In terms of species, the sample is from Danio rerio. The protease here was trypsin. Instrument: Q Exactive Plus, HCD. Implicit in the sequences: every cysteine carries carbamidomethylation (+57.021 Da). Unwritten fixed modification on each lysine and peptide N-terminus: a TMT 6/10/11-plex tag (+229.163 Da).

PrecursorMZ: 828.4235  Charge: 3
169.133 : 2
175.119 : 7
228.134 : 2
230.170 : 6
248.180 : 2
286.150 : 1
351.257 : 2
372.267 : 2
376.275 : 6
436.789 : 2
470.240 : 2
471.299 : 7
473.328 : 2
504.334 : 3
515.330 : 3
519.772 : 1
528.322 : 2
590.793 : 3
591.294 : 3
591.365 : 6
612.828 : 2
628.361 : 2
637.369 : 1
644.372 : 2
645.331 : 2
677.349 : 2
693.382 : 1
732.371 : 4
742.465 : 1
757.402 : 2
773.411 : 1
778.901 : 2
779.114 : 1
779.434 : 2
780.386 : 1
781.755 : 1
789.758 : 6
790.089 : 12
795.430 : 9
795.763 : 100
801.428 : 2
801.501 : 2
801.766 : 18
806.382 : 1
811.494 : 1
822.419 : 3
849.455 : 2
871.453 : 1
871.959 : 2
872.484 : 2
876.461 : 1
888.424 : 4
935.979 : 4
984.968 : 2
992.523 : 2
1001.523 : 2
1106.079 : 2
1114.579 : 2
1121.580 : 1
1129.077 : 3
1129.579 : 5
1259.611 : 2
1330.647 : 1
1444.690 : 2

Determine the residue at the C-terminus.
Arginine, i.e. R.

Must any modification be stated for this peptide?
Yes, as follows: phosphorylation on S4.

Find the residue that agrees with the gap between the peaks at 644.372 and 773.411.
The difference is 129.039, which corresponds to glutamate (E), residue mass 129.043.

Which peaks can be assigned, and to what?
175.119 → y1 +R
515.330 → y4 +IVQ
644.372 → y5 +E
773.411 → y6 +E
872.484 → y7 +V
1001.523 → y8 +E
1259.611 → y10 +EE
1330.647 → y11 +A
1444.690 → y12 +N
372.267 → b2^2 +KR
436.789 → b3^2 +E
612.828 → b6^2 +S[+79.9663]NA
677.349 → b7^2 +E
984.968 → b12^2
286.150 → y2-17
471.299 → b4-98^2
528.322 → b5-98^2
628.361 → b7-98^2
757.402 → b9-98^2
871.453 → b11-98^2
935.979 → b12-98^2
992.523 → b13-98^2
1106.079 → b15-98^2
795.763 → prec-98^3
822.419 → prec-18^3
228.134 → internal-VQ
230.170 → whole tag
871.959 → b11-98^2 isotope

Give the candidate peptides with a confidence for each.
KRES[+79.9663]NAEEEVEEIVQR [99%]